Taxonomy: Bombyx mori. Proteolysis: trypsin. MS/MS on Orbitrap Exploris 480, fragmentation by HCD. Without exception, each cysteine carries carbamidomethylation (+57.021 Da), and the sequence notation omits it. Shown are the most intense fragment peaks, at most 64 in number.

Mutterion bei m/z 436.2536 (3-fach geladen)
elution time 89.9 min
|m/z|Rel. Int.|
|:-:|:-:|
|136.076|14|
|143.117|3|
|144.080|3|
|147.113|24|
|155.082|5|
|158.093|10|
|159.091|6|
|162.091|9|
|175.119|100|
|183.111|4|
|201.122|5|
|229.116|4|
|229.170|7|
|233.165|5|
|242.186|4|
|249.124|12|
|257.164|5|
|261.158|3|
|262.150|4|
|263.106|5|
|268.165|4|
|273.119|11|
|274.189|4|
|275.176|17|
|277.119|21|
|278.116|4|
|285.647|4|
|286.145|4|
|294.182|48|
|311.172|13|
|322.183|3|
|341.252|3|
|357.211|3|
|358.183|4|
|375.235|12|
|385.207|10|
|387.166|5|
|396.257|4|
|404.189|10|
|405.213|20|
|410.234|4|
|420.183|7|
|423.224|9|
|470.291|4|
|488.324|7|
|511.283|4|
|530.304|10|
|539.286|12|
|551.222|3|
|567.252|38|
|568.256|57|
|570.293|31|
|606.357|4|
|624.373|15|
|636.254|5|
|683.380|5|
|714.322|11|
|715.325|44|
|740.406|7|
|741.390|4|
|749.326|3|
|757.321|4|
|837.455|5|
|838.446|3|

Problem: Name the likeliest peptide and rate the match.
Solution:
* IKVEPGLFEFK (prob. 0.99)

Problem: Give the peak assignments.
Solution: 294.182: y2; 570.293: y4; 147.113: y1; 405.213: y3-H2O; 275.176: b5-H2O^2; 624.373: b6; 423.224: y3; 740.406: y6; 683.380: y5; 837.455: y7; 242.186: b2; 470.291: b4; 285.647: y4^2; 268.165: internal-PGL; 606.357: b6-H2O; 341.252: b3; 357.211: internal-KVE

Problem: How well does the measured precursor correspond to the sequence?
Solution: Theoretical m/z 436.2517; mass error +4.4 ppm.

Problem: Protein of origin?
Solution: Ecdysteroid-phosphate phosphatase (EPP, Q7YTB0), residues 510 to 520; it is shared, with other genes numbering 1.

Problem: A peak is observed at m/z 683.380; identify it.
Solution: That's y5 at m/z 683.380, in other words the last 5 residues (LFEFK), charge 1+.